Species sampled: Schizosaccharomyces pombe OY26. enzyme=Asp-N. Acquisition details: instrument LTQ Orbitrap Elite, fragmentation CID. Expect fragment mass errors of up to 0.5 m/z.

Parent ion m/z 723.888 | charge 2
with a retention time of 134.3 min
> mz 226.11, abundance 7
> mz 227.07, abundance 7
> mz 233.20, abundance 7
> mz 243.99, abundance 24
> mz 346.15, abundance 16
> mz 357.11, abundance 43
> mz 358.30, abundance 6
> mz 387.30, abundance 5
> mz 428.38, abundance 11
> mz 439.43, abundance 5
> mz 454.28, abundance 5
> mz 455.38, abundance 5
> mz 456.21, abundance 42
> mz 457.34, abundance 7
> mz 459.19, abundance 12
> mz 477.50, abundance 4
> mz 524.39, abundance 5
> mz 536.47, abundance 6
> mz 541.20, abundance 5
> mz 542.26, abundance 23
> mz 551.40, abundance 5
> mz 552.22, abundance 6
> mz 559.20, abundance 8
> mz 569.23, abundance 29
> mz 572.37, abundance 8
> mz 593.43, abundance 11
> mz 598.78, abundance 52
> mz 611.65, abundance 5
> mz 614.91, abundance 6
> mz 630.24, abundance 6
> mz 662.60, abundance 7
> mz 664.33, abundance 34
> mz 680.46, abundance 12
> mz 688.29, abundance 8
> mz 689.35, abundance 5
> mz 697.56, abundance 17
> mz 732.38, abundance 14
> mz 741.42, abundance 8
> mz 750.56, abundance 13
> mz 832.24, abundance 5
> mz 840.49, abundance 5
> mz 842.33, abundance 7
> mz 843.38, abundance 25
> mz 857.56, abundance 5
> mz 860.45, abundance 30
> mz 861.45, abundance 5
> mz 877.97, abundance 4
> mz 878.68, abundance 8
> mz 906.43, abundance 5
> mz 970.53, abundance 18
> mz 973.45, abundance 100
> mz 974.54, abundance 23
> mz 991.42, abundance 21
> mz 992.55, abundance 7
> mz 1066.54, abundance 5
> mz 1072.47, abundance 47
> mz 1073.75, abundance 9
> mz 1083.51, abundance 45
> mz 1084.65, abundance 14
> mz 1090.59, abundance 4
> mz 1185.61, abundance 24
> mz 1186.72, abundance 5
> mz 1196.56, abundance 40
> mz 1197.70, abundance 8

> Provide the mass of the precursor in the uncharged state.
First m/z − 1.00728, then × 2: 1445.761 Da.

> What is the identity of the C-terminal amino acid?
T (threonine).

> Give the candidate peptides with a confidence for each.
DQLVLQC[Carbamidomethyl]LLLMT, near certain, 99%

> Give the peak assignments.
1083.51 b9, 357.11 b3, 456.21 b4, 1196.56 b10, 860.45 y7-18, 569.23 b5, 1185.61 y10-18, 243.99 b2, 991.42 y8, 970.53 b8, 346.15 y3-18, 1084.65 b9 isotope, 732.38 y6-18, 459.19 y4-18, 1197.70 b10 isotope, 572.37 y5-18, 992.55 y8 isotope, 226.11 b2-18, 457.34 b4 isotope, 552.22 b5-17, 358.30 b3 isotope, 541.20 a5, 551.40 b5-18, 1066.54 b9-17, 1186.72 y10-18 isotope, 1090.59 y9

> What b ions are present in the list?
b2, b3, b4, b5, b8, b9 and b10.

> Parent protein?
Importin subunit beta-3 (sal3, O74476), residues 307 to 318.

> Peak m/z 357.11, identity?
Peak at m/z 357.11, assigned b3: the first 3 residues (DQL), charge 1+.